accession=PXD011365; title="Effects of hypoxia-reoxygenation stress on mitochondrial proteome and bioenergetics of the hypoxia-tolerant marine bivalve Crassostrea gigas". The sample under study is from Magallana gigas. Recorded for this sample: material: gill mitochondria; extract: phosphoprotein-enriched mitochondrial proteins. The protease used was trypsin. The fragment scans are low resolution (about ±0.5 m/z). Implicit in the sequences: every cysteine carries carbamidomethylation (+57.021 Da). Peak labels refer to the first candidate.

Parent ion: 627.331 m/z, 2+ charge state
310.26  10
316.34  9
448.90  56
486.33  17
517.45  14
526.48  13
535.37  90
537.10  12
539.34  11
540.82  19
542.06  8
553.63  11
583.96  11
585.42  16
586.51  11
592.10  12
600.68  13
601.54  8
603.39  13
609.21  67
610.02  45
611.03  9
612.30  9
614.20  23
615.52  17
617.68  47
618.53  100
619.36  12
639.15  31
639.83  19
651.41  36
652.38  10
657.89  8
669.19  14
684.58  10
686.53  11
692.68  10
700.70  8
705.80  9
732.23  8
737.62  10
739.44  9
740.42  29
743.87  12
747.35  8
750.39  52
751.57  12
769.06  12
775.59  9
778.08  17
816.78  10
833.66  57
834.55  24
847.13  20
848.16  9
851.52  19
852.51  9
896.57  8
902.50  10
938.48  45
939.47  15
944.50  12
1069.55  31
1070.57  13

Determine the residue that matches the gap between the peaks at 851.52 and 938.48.
Difference 86.96, in line with serine (S) (residue mass 87.03).

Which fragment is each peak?
310.26 (y2+); 651.41 (y5+); 750.39 (y6+); 851.52 (y7+); 938.48 (y8+); 1069.55 (y9+); 535.37 (y9++); 603.39 (b6+); 944.50 (b9+); 486.33 (b5-H2O+); 618.53 (precursor-H2O++); 652.38 (y5+ M+1); 751.57 (y6+ M+1); 852.51 (y7+ M+1); 939.47 (y8+ M+1); 1070.57 (y9+ M+1)

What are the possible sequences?
AIMSTVNNIYK
Certainty: 0.99

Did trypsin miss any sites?
Zero missed sites.

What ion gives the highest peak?
The peak at m/z 618.53 comes from precursor-H2O++, that is, the whole peptide after loss of water.

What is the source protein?
Mitochondrial assembly of ribosomal large subunit protein 1 (A0A8W8KZU0), residues 196 to 206 (other genes whose proteins hold it: 1).

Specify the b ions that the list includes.
b6 and b9.